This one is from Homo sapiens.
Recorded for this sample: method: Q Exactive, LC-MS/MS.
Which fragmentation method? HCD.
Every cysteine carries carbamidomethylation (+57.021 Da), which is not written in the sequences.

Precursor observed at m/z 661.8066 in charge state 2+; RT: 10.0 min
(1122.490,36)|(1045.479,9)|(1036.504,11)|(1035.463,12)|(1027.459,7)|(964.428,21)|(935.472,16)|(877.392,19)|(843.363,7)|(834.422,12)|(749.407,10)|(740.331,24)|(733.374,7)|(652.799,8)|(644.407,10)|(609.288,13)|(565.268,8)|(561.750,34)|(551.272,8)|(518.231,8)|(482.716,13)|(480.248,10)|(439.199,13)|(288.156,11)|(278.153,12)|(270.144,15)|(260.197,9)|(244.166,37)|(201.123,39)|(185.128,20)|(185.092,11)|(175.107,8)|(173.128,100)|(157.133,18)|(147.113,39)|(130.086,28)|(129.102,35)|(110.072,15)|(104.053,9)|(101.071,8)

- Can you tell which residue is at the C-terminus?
  Lysine, symbol K.

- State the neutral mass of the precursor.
  1321.599 Da, calculated as (m/z − 1.00728) × 2.

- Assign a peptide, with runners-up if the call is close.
  SLSASHMETTMK - 0.99

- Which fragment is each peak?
  Imm-M 104.053
Imm-H 110.072
y1-H2O+ 129.102
y1-NH3+ 130.086
y1+ 147.113
a2+ 173.128
b2+ 201.123
b3-H2O+ 270.144
y2+ 278.153
b3+ 288.156
y7++ 439.199
y4+ 480.248
y8++ 482.716
y9++ 518.231
y10++ 561.750
b6-H2O+ 565.268
y5+ 609.288
precursor-H2O++ 652.799
y6+ 740.331
b8+ 843.363
y7+ 877.392
y8+ 964.428
b10-H2O+ 1027.459
y9+ 1035.463
y10+ 1122.490

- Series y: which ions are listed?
  y1, y2, y4, y5, y6, y7, y8, y9 and y10.

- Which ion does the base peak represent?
  That's a2+ at m/z 173.128, in other words the first 2 residues (SL), charge 1+, minus CO.